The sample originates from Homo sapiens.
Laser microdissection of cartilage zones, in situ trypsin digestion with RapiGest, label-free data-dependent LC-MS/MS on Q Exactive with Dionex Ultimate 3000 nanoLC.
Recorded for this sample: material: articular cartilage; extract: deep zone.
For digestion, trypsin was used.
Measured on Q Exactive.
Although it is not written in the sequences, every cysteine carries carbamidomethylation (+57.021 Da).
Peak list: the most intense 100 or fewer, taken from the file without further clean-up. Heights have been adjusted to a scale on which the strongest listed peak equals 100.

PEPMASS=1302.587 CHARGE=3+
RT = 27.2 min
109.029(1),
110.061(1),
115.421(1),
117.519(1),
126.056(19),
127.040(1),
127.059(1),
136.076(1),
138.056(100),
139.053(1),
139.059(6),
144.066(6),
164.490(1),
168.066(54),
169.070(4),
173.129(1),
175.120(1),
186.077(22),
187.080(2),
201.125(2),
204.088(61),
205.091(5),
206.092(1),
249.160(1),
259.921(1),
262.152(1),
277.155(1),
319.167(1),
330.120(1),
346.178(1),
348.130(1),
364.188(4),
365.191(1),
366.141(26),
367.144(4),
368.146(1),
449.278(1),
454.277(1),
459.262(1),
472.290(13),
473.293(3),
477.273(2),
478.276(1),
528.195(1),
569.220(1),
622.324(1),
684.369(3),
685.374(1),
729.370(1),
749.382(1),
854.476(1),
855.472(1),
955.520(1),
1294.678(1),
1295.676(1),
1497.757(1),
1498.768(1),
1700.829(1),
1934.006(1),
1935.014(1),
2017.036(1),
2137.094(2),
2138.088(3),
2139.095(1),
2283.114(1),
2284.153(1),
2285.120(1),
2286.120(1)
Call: unknown
Neutral mass: 3904.739 Da